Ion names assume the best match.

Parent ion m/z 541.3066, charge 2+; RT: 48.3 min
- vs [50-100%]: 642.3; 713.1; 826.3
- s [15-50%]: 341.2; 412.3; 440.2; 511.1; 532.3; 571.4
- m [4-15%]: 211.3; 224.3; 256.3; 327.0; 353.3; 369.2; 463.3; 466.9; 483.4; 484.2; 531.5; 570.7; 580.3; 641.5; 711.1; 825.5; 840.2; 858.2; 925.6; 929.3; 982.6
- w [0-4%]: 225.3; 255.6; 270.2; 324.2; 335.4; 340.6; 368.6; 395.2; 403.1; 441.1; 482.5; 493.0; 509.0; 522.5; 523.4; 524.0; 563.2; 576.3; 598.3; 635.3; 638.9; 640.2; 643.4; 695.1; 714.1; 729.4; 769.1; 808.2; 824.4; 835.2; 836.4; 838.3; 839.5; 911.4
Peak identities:
mz,ion
224.3,y2+ +AK[Label:13C(6)]
353.3,y3+ +E
484.2,y4+ +M
571.4,y5+ +S
642.3,y6+ +A
713.1,y7+ +A
826.3,y8+ +L
925.6,y9+ +V
463.3,y9++
982.6,y10+ +G
256.3,b3+ +VGV
369.2,b4+ +L
440.2,b5+ +A
511.1,b6+ +A
598.3,b7+ +S
729.4,b8+ +M
858.2,b9+ +E
580.3,b7-H2O+
911.4,b10-H2O+
341.2,a4+
412.3,a5+
532.3,precursor-H2O++
441.1,b5+ isotope
643.4,y6+ isotope
714.1,y7+ isotope
Putative IDs:
- VGVLAASMEAK[Label:13C(6)] (99%)
PTMs: a heavy SILAC label on K11 | Elemental formula: C40[13C]6H82N12O15S | Calculated monoisotopic mass: 1080.5945 Da | Precursor mass error: +3.9 ppm | Share of listed intensity explained: 77% | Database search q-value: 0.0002 | Protein match: LIM domain and actin-binding protein 1 (Lima1, Q9ERG0) | Residues: 499-509 | Protein's organism: Mus musculus | Precursor neutral mass: 1080.599 Da | Order taken from the database: A10-K11

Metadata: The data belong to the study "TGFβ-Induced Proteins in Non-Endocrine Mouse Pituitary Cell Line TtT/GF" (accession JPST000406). The sample comes from Mus musculus. Conditions of this sample: strain: TtT/GF; material: cultured cells; silac mix: vehicle (light) and SB431542 TGFβ receptor I inhibitor (heavy); fraction: fraction 11. Cleaved with trypsin. The instrument used was LTQ Orbitrap. Fragment tolerance: 0.5 m/z.